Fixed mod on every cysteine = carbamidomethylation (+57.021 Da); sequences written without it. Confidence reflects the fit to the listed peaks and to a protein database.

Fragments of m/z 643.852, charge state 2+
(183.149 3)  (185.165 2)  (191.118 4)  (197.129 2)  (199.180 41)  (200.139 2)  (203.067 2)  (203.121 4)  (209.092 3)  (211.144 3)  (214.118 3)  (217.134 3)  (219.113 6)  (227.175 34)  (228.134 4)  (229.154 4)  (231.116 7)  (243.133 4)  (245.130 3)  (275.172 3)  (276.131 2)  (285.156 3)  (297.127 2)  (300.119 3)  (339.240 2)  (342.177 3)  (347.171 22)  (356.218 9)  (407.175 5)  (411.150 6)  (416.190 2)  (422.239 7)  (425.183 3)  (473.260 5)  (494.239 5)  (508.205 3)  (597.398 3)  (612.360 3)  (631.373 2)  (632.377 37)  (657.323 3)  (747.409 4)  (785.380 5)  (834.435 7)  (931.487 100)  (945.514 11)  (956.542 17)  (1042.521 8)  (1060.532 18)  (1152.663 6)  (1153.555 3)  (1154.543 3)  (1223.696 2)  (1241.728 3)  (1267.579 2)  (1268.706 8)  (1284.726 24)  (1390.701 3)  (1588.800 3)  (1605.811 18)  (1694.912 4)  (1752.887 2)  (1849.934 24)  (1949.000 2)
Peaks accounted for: int(PL-CO) at 183.149, a(2) at 199.180, int(SD) at 203.067, int(PL) at 211.144, b(2) at 227.175, int(LE) at 243.133, y(2) at 275.172, int(PSD) at 300.119, b(3) at 356.218, y(3) at 422.239, y(5) at 632.377, int(PSDPLF) at 657.323, y(6) at 747.409, y(7) at 834.435, y(8) at 931.487, y(9)-H2O at 1042.521, y(9) at 1060.532
Suggested sequence: LLEPSDPLFQK (99%)
Modifications: none; Monoisotopic mass: 1285.6918 Da; Bonds covered: 7 of 10; Protein match: Alpha-N-acetylglucosaminidase (NEMVEDRAFT_v1g89359, A7RQ06); Taxon: Nematostella vectensis; Peptide ends: one end was not made by the enzyme; Stretches of unproven order: P7-L8, Q10-K11

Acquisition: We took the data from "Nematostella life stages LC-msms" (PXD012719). Source organism: Nematostella vectensis. Proteins were digested with trypsin. Acquired on Q Exactive. The peak lists were processed by MaxQuant, which moves fragments of known charge to their 1+ m/z.